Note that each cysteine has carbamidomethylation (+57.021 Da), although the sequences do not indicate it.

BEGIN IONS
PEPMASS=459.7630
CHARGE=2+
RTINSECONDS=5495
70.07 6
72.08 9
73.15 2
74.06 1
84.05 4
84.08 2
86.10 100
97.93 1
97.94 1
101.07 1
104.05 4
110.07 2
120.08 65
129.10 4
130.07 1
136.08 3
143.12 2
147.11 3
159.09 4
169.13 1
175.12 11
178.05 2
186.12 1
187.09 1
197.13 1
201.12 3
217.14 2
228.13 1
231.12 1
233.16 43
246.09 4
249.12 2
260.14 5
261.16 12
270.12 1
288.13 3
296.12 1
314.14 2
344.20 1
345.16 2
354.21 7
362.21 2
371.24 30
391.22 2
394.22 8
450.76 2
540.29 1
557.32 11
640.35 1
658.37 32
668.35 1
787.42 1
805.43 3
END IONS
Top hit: LFTWPVR (near certain, 99%)
Molecular formula: C46H67N11O9; Theoretical neutral mass: 917.5123 Da; Precursor mass error: -1.0 ppm; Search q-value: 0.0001; Taxon: Nematostella vectensis; Order not shown by the fragments: P5-V6
Peak assignments:
175.12,y(1)
371.24,y(3)
557.32,y(4)
658.37,y(5)
805.43,y(6)
261.16,b(2)
362.21,b(3)
354.21,y(3)-NH3
540.29,y(4)-NH3
640.35,y(5)-H2O
787.42,y(6)-H2O
394.22,y(6)-H2O²⁺
344.20,b(3)-H2O
233.16,a(2)
450.76,prec-H2O²⁺
169.13,internal PV-CO
197.13,internal PV
249.12,internal FT
260.14,internal TW-CO
270.12,internal TW-H2O
288.13,internal TW
70.07,imm P
72.08,imm V
74.06,imm T
86.10,imm L/I
120.08,imm F
159.09,imm W

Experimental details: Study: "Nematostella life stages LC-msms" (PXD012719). Sample origin: Nematostella vectensis. The protease here was trypsin. The mass spectrometer used was Q Exactive, with HCD as the fragmentation method.